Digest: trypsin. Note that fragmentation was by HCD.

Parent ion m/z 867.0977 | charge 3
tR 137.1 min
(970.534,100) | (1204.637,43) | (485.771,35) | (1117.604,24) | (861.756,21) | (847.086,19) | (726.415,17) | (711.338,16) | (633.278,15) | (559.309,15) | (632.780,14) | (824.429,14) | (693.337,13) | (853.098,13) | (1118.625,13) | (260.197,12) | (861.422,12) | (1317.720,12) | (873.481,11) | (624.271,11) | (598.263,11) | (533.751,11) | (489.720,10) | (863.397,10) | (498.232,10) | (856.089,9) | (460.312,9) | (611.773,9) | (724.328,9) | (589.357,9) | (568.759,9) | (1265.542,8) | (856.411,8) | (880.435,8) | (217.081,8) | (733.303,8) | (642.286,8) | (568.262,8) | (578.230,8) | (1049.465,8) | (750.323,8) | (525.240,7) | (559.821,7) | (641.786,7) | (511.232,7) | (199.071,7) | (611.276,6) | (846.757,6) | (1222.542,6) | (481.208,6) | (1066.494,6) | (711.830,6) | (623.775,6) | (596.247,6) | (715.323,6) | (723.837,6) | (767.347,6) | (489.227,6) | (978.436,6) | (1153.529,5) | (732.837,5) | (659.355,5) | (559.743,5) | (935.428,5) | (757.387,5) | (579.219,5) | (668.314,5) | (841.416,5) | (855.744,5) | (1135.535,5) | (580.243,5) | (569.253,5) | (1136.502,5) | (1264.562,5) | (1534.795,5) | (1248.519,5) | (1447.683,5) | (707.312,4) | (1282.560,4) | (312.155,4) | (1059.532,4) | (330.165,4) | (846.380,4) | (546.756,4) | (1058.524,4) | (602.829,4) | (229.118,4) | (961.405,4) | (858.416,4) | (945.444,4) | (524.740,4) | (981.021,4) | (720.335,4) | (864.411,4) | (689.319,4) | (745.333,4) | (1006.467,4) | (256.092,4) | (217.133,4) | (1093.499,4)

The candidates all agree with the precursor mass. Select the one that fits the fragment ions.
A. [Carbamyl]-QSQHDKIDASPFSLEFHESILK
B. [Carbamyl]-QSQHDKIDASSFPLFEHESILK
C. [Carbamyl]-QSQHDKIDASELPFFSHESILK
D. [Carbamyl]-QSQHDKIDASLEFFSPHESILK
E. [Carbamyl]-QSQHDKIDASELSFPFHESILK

Candidate E. b and y ions matched: 12 for A, 11 for B, 17 for C, 13 for D and 22 for E.

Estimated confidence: 85%
Other possibilities: QSQHDK[Carbamyl]IDASELSFPFHESILK - 15%
What each peak is for the first candidate:
  199.071 int SE-H2O
  217.081 int SE
  229.118 int ID
  260.197 y2
  312.155 int SEL-H2O
  330.165 int SEL
  460.312 y4
  485.771 y8 2+
  489.227 b8-H2O 2+
  489.720 b8-NH3 2+
  498.232 b8 2+
  511.232 int PFHE
  524.740 b9-H2O 2+
  525.240 b9-NH3 2+
  533.751 b9 2+
  559.309 y9 2+
  568.262 b10-H2O 2+
  568.759 b10-NH3 2+
  589.357 y5
  598.263 int PFHES
  602.829 y10 2+
  632.780 b11-H2O 2+
  633.278 b11-NH3 2+
  641.786 b11 2+
  642.286 b11 2+ isotope
  659.355 y11 2+
  689.319 b12-H2O 2+
  726.415 y6
  732.837 b13-H2O 2+
  750.323 b6-NH3
  767.347 b6
  861.422 precursor-NH3 3+
  861.756 precursor-NH3 3+ isotope
  863.397 b7-NH3
  873.481 y7
  880.435 b7
  970.534 y8
  978.436 b8-NH3
  981.021 y17 2+
  1049.465 b9-NH3
  1066.494 b9
  1117.604 y9
  1136.502 b10-NH3
  1153.529 b10
  1204.637 y10
  1264.562 b11-H2O
  1265.542 b11-NH3
  1282.560 b11
  1317.720 y11